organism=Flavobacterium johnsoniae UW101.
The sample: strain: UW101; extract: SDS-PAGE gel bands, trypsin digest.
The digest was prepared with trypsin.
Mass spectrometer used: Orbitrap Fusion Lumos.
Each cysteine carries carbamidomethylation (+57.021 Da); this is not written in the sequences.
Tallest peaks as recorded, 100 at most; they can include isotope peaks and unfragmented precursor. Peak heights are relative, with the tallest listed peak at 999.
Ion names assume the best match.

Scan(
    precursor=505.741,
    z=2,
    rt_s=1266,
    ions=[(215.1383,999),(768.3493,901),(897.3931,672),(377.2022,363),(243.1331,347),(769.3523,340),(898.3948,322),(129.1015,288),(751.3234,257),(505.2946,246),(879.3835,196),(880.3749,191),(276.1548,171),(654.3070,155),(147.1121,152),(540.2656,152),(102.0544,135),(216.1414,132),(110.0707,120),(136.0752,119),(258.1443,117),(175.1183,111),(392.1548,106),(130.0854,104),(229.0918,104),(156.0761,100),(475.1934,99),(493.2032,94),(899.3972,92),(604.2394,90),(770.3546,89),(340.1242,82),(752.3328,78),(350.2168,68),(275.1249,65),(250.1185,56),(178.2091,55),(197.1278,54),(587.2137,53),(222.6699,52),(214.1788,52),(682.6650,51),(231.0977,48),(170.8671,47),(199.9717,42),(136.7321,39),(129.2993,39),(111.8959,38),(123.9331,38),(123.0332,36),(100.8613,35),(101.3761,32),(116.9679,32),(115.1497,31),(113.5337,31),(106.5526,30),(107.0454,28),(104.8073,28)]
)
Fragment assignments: 102.0544 (E immonium); 129.1015 (y1-H2O+); 130.0854 (y1-NH3+); 136.0752 (Y immonium); 147.1121 (y1+); 215.1383 (a2+); 216.1414 (a2+ 13C); 229.0918 (internal-NN); 231.0977 (internal-TE); 243.1331 (b2+); 258.1443 (y2-H2O+); 276.1548 (y2+); 377.2022 (y3+); 392.1548 (internal-NNY); 493.2032 (internal-NNYT); 540.2656 (y4+); 654.3070 (y5+); 751.3234 (y6-NH3+); 752.3328 (y6-NH3+ 13C); 768.3493 (y6+); 769.3523 (y6+ 13C); 770.3546 (y6+ 13C2); 879.3835 (y7-H2O+); 897.3931 (y7+); 898.3948 (y7+ 13C); 899.3972 (y7+ 13C2)
ID: LENNYTEK 99%
Mods: none
Calculated mass: 1009.4716 Da
Matched intensity: 76%
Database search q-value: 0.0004
Source protein: Alpha-2-macroglobulin domain protein (Fjoh_1529, A5FJR3)
Location: 377-384
Species: Flavobacterium johnsoniae
Observed mass: 1009.467 Da
Order not fixed by the main ion series: none